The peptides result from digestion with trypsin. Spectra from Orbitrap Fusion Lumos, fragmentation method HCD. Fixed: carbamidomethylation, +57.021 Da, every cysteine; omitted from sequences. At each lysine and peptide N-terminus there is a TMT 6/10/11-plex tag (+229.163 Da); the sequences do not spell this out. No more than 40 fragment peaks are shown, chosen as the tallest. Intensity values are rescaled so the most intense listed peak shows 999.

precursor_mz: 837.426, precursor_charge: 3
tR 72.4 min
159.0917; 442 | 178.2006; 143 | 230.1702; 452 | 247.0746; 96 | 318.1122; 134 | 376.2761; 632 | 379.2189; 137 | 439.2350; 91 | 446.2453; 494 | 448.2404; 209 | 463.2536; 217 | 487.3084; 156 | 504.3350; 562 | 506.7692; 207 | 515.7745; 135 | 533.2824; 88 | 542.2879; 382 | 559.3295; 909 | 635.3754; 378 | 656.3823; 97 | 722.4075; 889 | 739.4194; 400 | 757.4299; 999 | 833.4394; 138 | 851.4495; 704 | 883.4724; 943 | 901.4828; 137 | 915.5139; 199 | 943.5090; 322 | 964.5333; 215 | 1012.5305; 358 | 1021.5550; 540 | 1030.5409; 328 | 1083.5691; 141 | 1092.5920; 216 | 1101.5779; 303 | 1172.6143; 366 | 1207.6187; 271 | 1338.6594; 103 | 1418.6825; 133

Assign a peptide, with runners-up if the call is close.
TDLPTWSAAMDAGLESMQK 99%

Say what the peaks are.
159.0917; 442 immonium W | 178.2006; 143 ? | 230.1702; 452 whole tag | 247.0746; 96 MD internal | 318.1122; 134 AMD internal | 376.2761; 632 y1 | 379.2189; 137 ? | 439.2350; 91 ? | 446.2453; 494 b2 | 448.2404; 209 ? | 463.2536; 217 ? | 487.3084; 156 y2-NH3 | 504.3350; 562 y2 | 506.7692; 207 ? | 515.7745; 135 ? | 533.2824; 88 ? | 542.2879; 382 ? | 559.3295; 909 b3 | 635.3754; 378 y3 | 656.3823; 97 b4 | 722.4075; 889 y4 | 739.4194; 400 b5-H2O | 757.4299; 999 b5 | 833.4394; 138 y5-H2O | 851.4495; 704 y5 | 883.4724; 943 ? | 901.4828; 137 ? | 915.5139; 199 a6 | 943.5090; 322 b6 | 964.5333; 215 y6 | 1012.5305; 358 b7-H2O | 1021.5550; 540 y7 | 1030.5409; 328 b7 | 1083.5691; 141 b8-H2O | 1092.5920; 216 y8 | 1101.5779; 303 b8 | 1172.6143; 366 b9 | 1207.6187; 271 y9 | 1338.6594; 103 y10 | 1418.6825; 133 b11

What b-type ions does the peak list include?
b2, b3, b4, b5, b6, b7, b8, b9 and b11.